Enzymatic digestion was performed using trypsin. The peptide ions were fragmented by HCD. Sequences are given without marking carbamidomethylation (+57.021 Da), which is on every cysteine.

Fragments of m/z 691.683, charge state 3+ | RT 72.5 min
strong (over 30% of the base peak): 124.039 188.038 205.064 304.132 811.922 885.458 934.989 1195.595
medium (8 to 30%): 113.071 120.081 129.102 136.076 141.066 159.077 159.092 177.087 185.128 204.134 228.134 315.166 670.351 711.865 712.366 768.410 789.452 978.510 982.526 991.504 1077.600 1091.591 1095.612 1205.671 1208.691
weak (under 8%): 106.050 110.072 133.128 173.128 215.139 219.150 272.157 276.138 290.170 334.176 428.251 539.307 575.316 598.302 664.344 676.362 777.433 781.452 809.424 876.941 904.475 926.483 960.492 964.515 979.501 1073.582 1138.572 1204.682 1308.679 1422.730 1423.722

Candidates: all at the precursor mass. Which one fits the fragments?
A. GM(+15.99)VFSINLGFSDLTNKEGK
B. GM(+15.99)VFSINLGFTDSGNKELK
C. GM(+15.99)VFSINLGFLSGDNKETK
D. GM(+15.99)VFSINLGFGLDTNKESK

Candidate A: GM(+15.99)VFSINLGFSDLTNKEGK.

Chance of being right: 0.99
Matched peaks: 204.13 = y2, 575.32 = y5, 676.36 = y6, 789.45 = y7, 904.48 = y8, 991.50 = y9, 1138.57 = y10, 1195.60 = y11, 598.30 = y11^2, 1308.68 = y12, 1422.73 = y13, 711.87 = y13^2, 768.41 = y14^2, 811.92 = y15^2, 885.46 = y16^2, 934.99 = y17^2, 205.06 = b2, 304.13 = b3, 129.10 = y1-18, 315.17 = y3-18, 876.94 = y16-17^2, 926.48 = y17-17^2, 141.07 = b2-64, 276.14 = a3, 670.35 = precursor-64^3, 215.14 = int. LT, 228.13 = int. IN, 334.18 = int. VFS, 428.25 = int. SINL, 120.08 = immonium F, 712.37 = y13^2 M+1, 1423.72 = y13 M+1